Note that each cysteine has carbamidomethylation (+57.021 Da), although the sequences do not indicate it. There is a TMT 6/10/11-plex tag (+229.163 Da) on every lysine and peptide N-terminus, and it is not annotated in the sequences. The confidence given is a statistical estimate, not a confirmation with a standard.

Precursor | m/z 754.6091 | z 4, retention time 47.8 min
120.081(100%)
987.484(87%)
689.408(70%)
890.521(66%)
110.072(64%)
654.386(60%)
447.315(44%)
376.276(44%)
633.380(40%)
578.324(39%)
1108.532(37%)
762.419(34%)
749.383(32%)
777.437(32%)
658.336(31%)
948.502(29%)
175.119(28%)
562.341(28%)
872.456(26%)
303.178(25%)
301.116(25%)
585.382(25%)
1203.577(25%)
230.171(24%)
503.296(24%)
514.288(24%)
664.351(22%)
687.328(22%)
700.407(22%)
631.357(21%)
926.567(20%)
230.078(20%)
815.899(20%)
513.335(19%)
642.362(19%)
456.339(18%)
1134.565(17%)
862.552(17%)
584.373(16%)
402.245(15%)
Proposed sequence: LLEDGDDFSLNDALDSSNSM(ox)QTVQR, 90%
Modifications: oxidation on M20 | Chemical formula: C121[13C]4H200N33[15N]O50S | Monoisotopic mass: 3014.3978 Da | Matched intensity: 35% | Backbone bonds with an ion: 10 of 24 | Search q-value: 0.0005 | Protein match: Keratin, type I cytoskeletal 18 (Krt18, Q5BJY9) | Protein positions: 376-400 | Species: Rattus norvegicus | Measured neutral mass: 3014.407 Da | Order not fixed by the main ion series: L1-L2, G5-D6, F8-M20
Peak labels:
* 120.08 = Imm-F
* 175.12 = y1
* 230.17 = tag ion
* 301.12 = int NDA
* 303.18 = y2
* 402.25 = y3
* 456.34 = b2
* 503.30 = y4
* 585.38 = b3
* 631.36 = y5
* 700.41 = b4
* 872.46 = b6
* 987.48 = b7
* 1203.58 = b9-H2O
Probably co-isolated: SFAELLHQCWEADAK/3 at m/z 755.06, with y1 376.28, y2 447.32, y3 562.34, y4 633.38, b4 664.35, y5 762.42, b5 777.44, b6 890.52, y6 948.50, y7 1108.53

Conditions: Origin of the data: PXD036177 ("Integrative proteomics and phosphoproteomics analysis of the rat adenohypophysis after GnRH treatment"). The sample was obtained from Rattus norvegicus. The sample: material: adenohypophysis; multiplexed conditions: negative control and GnRH (gonadorelin) treated. The proteins had been digested by trypsin. Mass spectrometer: Q Exactive HF. Fragmentation method: HCD.